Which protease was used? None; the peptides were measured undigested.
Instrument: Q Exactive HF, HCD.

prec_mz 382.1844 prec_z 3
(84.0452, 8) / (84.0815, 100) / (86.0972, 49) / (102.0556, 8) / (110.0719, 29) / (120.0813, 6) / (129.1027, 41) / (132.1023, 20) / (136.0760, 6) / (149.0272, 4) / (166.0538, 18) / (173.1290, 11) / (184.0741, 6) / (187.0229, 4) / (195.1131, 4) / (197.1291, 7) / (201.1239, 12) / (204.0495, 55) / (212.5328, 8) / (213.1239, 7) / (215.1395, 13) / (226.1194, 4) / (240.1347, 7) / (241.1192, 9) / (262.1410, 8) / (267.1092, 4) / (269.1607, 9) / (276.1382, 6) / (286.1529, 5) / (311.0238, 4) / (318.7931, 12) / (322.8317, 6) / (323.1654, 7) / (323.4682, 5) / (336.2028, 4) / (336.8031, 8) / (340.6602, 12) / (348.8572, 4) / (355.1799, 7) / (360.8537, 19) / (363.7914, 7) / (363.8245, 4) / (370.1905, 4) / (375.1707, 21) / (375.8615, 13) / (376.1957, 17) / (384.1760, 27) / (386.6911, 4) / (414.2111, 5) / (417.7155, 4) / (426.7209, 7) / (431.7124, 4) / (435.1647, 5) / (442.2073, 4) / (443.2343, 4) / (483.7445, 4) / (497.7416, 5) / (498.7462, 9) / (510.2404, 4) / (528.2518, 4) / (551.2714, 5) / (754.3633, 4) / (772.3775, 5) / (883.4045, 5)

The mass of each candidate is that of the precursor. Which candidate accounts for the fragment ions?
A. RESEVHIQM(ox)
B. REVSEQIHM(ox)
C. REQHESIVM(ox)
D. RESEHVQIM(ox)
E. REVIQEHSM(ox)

C. A count of matched b and y ions gives 4 for A, 2 for B, 7 for C, 4 for D and 2 for E.

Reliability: 0.98
Ions assigned: 84.05: immonium E-H2O, 86.10: immonium L/I, 102.06: immonium E, 110.07: immonium H, 166.05: y1, 201.12: y2-CH4SO, 276.14: b4++, 286.15: b2, 340.66: b5++, 360.85: parent-CH4SO+++, 375.17: b6-H2O++, 384.18: b6++, 414.21: b3, 431.71: b7-H2O++, 551.27: b4